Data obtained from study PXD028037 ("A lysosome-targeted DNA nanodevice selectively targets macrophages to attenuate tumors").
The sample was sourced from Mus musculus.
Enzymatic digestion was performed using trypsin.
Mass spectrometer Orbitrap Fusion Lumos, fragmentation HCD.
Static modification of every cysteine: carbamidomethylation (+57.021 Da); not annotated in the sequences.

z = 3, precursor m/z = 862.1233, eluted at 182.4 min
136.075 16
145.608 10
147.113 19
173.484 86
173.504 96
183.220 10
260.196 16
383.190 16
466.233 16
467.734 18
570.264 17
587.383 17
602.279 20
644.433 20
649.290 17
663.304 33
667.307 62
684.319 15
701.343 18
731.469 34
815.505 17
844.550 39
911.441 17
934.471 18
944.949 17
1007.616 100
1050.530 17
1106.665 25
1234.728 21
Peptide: QGPPTDAPAVDTAEQVYISSLALLK (highly likely)
Mods: none
Calculated monoisotopic mass: 2583.3432 Da
Error: +1.9 ppm
Backbone bonds with an ion: 10 of 24
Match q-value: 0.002
Taxon: Mus musculus
Neutral mass: 2583.348 Da
Order not shown by the fragments: Q1-A7, P8-V10, D11-E14, S20-L23
Peak identities:
136.075 16 imm Y
145.608 10 n/a
147.113 19 y1
173.484 86 n/a
173.504 96 n/a
183.220 10 n/a
260.196 16 y2
383.190 16 int(PAVD)
466.233 16 n/a
467.734 18 n/a
570.264 17 n/a
587.383 17 n/a
602.279 20 n/a
644.433 20 y6
649.290 17 b7-H2O
663.304 33 n/a
667.307 62 b7
684.319 15 n/a
701.343 18 n/a
731.469 34 y7
815.505 17 n/a
844.550 39 y8
911.441 17 n/a
934.471 18 b10
944.949 17 n/a
1007.616 100 y9
1050.530 17 n/a
1106.665 25 y10
1234.728 21 y11